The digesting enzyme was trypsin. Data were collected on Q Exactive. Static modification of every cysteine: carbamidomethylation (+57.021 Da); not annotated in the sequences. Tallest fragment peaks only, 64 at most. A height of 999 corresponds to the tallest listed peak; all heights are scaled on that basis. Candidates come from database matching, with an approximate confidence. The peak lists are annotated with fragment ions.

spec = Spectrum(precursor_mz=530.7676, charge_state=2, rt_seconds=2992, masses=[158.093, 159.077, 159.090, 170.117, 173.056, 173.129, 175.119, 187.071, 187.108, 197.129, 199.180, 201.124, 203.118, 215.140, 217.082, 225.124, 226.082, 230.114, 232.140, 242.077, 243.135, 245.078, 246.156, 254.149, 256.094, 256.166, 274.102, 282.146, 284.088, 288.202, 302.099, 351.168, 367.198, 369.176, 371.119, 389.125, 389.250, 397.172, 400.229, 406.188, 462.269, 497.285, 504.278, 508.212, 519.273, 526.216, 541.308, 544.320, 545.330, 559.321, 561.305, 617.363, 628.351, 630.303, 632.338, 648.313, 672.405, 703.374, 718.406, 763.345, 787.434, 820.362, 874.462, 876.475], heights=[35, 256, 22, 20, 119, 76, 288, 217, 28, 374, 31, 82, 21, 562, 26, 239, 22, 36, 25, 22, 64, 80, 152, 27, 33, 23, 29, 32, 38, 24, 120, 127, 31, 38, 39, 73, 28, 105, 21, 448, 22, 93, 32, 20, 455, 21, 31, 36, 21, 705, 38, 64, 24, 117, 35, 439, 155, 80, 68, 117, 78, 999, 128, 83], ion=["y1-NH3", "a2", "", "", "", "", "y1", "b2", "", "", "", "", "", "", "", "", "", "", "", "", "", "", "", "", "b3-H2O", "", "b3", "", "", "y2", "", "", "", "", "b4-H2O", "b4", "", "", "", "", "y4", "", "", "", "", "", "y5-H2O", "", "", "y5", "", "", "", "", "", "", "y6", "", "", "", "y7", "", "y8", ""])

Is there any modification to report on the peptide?
None.

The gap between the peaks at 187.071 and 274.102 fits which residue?
The spacing comes out at 87.031. That corresponds to serine (S), residue mass 87.032.

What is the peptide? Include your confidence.
  DASDLPSSIR (confidence 99%)

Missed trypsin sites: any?
No site was missed.

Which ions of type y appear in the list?
y1, y2, y4, y5, y6, y7 and y8.

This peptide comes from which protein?
PDZ domain-containing protein (THAPSDRAFT_23755, B8C6W4, Thalassiosira pseudonana), residues 866 to 875.